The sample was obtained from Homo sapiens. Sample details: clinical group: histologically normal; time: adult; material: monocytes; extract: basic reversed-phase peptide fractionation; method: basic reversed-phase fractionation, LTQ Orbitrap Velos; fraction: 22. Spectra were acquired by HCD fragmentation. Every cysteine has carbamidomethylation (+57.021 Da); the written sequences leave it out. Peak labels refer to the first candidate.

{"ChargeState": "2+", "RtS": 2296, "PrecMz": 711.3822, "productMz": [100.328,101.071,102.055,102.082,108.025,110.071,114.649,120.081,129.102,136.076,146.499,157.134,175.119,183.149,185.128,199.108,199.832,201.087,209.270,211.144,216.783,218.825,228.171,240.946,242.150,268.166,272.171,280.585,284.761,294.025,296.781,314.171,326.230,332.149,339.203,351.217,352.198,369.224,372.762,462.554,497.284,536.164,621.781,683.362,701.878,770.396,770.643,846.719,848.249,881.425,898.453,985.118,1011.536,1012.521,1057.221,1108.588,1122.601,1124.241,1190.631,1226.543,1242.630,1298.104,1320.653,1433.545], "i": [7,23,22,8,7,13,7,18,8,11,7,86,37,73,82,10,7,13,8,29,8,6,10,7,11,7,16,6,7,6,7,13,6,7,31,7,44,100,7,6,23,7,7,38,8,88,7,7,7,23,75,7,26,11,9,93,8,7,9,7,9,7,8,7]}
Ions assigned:
369.224: y3
1108.588: y9
770.396: y6
157.134: a2
185.128: b2
898.453: y7
183.149: internal-PL-CO
352.198: y3-NH3
683.362: y5
175.119: y1
339.203: internal-PLQ
211.144: internal-PL
1011.536: y8
881.425: y7-NH3
497.284: y4
101.071: immonium Q
102.055: immonium E
272.171: y2
314.171: b3
201.087: internal-AE
242.150: internal-LQ
351.217: y3-H2O
Matches: {"IAEPLQSWQPPR": 0.99}
Modified residues: none; Molecular formula: C65H100N18O18; Calculated monoisotopic mass: 1420.7463 Da; Bonds covered: 10 of 11; Order not shown by the fragments: I1-A2